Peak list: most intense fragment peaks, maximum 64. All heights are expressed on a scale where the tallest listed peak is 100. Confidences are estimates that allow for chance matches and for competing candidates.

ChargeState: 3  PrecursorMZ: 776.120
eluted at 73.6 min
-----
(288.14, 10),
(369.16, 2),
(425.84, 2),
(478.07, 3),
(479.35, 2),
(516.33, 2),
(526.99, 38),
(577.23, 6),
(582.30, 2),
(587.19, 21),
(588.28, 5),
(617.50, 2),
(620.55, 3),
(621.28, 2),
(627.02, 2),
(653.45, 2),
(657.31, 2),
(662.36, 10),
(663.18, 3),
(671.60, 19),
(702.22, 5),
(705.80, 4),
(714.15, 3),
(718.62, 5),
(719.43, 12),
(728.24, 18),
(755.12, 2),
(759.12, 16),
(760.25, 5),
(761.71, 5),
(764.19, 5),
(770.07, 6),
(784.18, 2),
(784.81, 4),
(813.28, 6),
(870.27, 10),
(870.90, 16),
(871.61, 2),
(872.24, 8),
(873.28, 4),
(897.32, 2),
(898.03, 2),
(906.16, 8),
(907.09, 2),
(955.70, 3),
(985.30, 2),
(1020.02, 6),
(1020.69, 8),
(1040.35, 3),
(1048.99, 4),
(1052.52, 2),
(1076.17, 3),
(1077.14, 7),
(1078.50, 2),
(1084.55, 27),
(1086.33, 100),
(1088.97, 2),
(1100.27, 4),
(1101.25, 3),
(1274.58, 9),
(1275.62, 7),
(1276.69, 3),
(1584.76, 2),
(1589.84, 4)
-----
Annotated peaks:
| m/z | ion |
|---|---|
| 288.14 | y2 +LR |
| 516.33 | y4 +VE |
| 702.22 | y6 +DA |
| 759.12 | y7 +G |
| 872.24 | y8 +I |
| 985.30 | y9 +L |
| 1086.33 | y10 +T |
| 1274.58 | y12 +TS |
| 1589.84 | y15 +LSD |
| 1052.52 | b4 |
| 526.99 | b4(2+) |
| 577.23 | b5(2+) +T |
| 671.60 | b7(2+) +ST |
| 728.24 | b8(2+) +L |
| 870.90 | b11(2+) +IGD |
| 906.16 | b12(2+) +A |
| 955.70 | b13(2+) +V |
| 1020.02 | b14(2+) +E |
| 662.36 | b7-18(2+) |
| 587.19 | y5 or y11(2+) |
| 719.43 | b8-17(2+) or b8-18(2+) |
| 770.07 | p-18(3+) |
| 760.25 | y7 M+1 |
| 873.28 | y8 M+1 |
| 1275.62 | y12 M+1 |
Leading candidate: [TMTpro]-K[TMTpro]LSDTSTLIGDAVELR
ID confidence: 99%
Modifications: a TMTpro tag on the N-terminus and a TMTpro tag on K1
Chemical formula: C89[13C]14H178N22[15N]4O33
Explained intensity: 69%
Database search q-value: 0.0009
Species: Homo sapiens

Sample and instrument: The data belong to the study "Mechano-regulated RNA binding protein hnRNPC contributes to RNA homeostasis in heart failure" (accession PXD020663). Sample source (organism): Homo sapiens. Proteins were proteolysed with trypsin. Fragment spectra were generated by CID and measured on Orbitrap Fusion Lumos. Expect fragment mass errors of up to 0.5 m/z.